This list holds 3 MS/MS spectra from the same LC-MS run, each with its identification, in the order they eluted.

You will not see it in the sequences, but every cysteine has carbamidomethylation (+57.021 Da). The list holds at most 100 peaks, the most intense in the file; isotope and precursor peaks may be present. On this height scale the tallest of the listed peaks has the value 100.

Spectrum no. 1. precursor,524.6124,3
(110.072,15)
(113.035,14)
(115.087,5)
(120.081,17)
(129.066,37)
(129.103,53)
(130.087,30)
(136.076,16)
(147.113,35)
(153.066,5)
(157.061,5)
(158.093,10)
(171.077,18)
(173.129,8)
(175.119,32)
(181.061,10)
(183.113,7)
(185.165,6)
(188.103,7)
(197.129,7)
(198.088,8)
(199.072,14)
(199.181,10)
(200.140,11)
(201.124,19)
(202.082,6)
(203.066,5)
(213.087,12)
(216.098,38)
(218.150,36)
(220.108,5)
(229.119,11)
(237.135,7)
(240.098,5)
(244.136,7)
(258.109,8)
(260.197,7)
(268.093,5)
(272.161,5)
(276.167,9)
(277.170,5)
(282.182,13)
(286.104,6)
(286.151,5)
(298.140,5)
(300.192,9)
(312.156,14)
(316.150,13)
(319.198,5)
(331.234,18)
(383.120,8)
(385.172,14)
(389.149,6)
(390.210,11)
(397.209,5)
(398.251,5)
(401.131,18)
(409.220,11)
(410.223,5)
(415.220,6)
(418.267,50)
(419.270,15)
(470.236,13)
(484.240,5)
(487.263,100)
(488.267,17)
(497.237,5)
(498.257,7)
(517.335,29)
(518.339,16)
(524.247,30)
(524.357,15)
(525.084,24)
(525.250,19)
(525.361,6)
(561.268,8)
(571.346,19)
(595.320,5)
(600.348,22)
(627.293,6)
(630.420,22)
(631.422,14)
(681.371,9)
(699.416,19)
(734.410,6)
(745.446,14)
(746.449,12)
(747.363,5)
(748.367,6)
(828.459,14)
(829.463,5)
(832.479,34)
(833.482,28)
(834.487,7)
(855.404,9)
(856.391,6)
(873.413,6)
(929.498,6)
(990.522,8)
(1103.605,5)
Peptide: QKAGEMVEVLPSQR
Confidence: 90%
Chemical formula: C66H114N20O22S
Theoretical neutral mass: 1570.8137 Da
Error: +1.0 ppm
Measured neutral mass: 1570.815 Da
Explained peaks: 120.081 b2-H2O^2+, 158.093 y1-NH3, 175.119 y1, 240.098 internal-AGE-H2O, 244.136 y4^2+, 258.109 internal-AGE, 286.151 y2-NH3, 389.149 internal-AGEM, 390.210 y3, 470.236 y4-NH3, 487.263 y4, 488.267 y4 isotope, 497.237 b5-NH3, 600.348 y5, 627.293 b6-H2O, 699.416 y6, 828.459 y7, 829.463 y7 isotope, 855.404 b8-H2O, 856.391 b8-NH3, 873.413 b8
Likely also present: TNSDLVSLAK (2+), giving 147.113 y1, 216.098 b2, 218.150 y2, 331.234 y3, 418.267 y4, 517.335 y5, 630.420 y6, 745.446 y7, 832.479 y8

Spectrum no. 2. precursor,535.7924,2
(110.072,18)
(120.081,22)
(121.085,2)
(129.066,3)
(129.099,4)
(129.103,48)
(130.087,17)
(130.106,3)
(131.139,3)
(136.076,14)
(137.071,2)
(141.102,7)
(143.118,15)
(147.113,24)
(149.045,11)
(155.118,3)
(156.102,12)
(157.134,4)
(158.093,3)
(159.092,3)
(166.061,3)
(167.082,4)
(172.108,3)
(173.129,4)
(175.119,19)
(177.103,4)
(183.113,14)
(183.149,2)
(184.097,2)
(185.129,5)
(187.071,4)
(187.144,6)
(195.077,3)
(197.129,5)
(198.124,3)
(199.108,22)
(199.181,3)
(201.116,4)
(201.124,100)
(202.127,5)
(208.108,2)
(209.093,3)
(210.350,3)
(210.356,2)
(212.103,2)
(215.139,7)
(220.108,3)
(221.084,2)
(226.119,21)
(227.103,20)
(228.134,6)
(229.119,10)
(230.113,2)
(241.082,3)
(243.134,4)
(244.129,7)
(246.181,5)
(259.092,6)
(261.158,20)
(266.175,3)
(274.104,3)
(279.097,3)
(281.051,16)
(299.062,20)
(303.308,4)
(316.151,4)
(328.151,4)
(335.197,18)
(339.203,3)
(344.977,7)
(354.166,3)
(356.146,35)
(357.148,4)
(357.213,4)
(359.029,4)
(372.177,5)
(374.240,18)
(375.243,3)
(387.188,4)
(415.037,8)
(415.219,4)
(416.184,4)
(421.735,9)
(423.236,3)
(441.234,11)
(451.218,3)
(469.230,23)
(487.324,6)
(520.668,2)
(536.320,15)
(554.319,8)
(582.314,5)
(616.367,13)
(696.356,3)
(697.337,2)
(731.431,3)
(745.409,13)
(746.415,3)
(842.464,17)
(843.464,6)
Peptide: DIPEEILNK
Confidence: 99%
Chemical formula: C47H79N11O17
Theoretical neutral mass: 1069.5655 Da
Error: +4.4 ppm
Measured neutral mass: 1069.570 Da
Explained peaks: 129.103 y1-H2O, 130.087 y1-NH3, 130.106 y1-H2O isotope, 147.113 y1, 201.124 a2, 202.127 a2 isotope, 229.119 b2, 244.129 y2-NH3, 261.158 y2, 354.166 internal-EEI-H2O, 356.146 internal-PEE, 357.148 internal-PEE isotope, 357.213 y3-NH3, 372.177 internal-EEI, 374.240 y3, 375.243 y3 isotope, 421.735 y7^2+, 469.230 internal-IPEE, 487.324 y4, 582.314 internal-PEEIL, 616.367 y5, 696.356 internal-PEEILN, 697.337 b6, 745.409 y6, 746.415 y6 isotope, 842.464 y7, 843.464 y7 isotope

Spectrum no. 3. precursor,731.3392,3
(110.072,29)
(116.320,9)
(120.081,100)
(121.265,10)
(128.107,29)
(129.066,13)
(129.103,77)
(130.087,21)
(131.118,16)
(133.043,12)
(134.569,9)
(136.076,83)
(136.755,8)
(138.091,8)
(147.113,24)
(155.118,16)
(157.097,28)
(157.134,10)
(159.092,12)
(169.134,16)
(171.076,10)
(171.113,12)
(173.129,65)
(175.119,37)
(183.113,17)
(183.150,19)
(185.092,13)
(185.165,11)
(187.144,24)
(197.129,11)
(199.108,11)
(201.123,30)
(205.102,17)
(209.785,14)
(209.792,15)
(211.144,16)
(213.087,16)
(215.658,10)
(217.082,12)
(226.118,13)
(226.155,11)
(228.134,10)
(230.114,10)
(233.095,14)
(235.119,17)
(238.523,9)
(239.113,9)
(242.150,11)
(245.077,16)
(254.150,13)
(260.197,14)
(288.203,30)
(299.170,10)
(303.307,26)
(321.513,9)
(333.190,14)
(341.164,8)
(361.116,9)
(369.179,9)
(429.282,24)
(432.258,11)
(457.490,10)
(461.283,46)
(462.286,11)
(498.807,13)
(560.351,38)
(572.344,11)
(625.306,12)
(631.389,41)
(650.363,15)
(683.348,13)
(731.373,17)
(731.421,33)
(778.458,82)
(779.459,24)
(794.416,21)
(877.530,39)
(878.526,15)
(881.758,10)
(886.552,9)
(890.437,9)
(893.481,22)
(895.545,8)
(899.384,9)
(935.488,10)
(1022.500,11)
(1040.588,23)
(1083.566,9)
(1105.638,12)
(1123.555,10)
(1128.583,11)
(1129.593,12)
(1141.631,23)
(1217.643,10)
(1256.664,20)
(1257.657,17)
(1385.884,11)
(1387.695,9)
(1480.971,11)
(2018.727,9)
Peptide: VTMNDEDMDTYVFAVGTRK
Confidence: 99%
Chemical formula: C93H146N24O33S2
Theoretical neutral mass: 2190.9926 Da
Error: +1.5 ppm
Measured neutral mass: 2190.996 Da
Explained peaks: 120.081 Imm-F, 129.103 y1-H2O, 130.087 y1-NH3, 136.076 Imm-Y, 147.113 y1, 173.129 a2, 183.113 b2-H2O, 201.123 b2, 228.134 internal-AVG, 361.116 internal-MND, 461.283 y4, 462.286 y4 isotope, 560.351 y5, 631.389 y6, 778.458 y7, 779.459 y7 isotope, 877.530 y8, 878.526 y8 isotope, 1040.588 y9, 1141.631 y10, 1256.664 y11, 1257.657 y11 isotope, 1387.695 y12

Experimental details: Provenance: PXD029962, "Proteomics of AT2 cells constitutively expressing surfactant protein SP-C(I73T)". The sample is from Mus musculus. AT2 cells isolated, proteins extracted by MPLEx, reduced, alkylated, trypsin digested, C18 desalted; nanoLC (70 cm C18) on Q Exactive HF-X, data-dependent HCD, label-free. Sample conditions: strain: C57BL/6J; material: isolated lung alveolar type 2 cells; genotype: wild type (WT/CreERT). Proteins were proteolysed with trypsin. Fragmentation by HCD.